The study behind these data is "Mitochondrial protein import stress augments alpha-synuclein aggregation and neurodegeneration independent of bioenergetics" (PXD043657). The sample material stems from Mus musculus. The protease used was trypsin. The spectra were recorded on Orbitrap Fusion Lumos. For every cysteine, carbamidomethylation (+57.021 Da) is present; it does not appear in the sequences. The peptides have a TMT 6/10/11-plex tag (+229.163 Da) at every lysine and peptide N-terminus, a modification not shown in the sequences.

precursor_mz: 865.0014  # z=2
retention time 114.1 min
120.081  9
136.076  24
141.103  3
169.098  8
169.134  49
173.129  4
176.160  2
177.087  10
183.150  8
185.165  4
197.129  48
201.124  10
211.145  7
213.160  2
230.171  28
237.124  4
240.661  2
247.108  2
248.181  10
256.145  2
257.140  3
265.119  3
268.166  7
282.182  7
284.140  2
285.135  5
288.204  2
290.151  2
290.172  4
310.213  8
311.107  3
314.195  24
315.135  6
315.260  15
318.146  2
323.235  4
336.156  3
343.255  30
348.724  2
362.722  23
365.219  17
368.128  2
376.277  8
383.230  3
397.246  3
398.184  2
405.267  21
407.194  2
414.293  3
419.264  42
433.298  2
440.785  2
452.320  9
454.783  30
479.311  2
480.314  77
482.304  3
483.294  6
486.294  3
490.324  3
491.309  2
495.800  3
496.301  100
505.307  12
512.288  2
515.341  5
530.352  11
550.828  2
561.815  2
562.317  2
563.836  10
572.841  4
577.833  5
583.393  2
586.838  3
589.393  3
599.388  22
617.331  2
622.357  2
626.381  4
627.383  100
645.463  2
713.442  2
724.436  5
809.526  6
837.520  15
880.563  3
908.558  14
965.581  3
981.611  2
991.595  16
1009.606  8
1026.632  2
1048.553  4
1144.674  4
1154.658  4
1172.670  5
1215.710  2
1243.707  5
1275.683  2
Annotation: y2 177.09; y3 290.17; y5 486.29; b1 343.26; b2 480.31; b3 627.38; b4 724.44; b5 837.52; b6 908.56; b7 1009.61; b7++ 505.31; b8 1172.67; b8++ 586.84; b9 1243.71; b9++ 622.36; b7-H2O 991.60; b7-H2O++ 496.30; b8-H2O 1154.66; b8-H2O++ 577.83; a1 315.26; a2 452.32; a3 599.39; a5 809.53; a6 880.56; a7 981.61; a8 1144.67; a9 1215.71; int AP-CO 141.10; int AP 169.10; int PV-CO 169.13; int IS-CO 173.13; int PL-CO 183.15; int VI-CO 185.17; int PV 197.13; int IS 201.12; int PL 211.15; int VI 213.16; int TY-CO 237.12; int TY-H2O 247.11; int HF-CO 257.14; int TY 265.12; int APV 268.17; int PLA 282.18; int HF 285.14; int PVI 310.21; int ATY-H2O 318.15; int ATY 336.16; int PLAT 383.23; int PVIS 397.25; int ATYA 407.19; int PLATYA 617.33; imm(F) 120.08; imm(Y) 136.08; tag ion 230.17
Candidate: IHFPLATYAPVISA
P(correct): 0.99
Calculated mass: 1727.9813 Da; Explained intensity: 71%; Cleavages seen: 11 of 13; Neutral mass: 1727.988 Da; Specificity: one end was not made by the enzyme